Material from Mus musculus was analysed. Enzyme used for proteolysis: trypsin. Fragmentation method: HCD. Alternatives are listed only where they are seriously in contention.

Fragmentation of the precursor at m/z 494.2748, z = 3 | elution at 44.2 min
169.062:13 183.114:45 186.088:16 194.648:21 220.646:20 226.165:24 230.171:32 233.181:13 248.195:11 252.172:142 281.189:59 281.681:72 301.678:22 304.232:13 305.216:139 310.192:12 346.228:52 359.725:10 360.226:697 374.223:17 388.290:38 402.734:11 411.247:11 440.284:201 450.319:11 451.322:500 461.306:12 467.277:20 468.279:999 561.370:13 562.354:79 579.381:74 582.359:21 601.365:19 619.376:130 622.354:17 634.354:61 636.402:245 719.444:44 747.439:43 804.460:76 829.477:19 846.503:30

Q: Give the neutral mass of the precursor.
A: 1479.803 Da, calculated as (m/z − 1.00728) × 3.

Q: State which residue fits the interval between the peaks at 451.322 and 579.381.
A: The two peaks differ by 128.059; this matches glutamine (Q), residue mass 128.059.

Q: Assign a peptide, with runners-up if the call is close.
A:
1. [+304.2071]-YPS[+79.9663]LGQK[+304.2071]: confident

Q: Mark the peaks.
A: 186.088: internal GQ, 226.165: y1 2+, 281.681: y2-NH3 2+, 305.216: cleaved tag, 310.192: y3-NH3 2+, 440.284: a1, 451.322: y1, 468.279: b1, 561.370: y2-H2O, 562.354: y2-NH3, 579.381: y2, 619.376: y3-NH3, 634.354: b3-H3PO4, 636.402: y3, 747.439: b4-H3PO4, 804.460: b5-H3PO4

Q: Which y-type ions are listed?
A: y1, y2 and y3.

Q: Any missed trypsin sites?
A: No missed cleavages.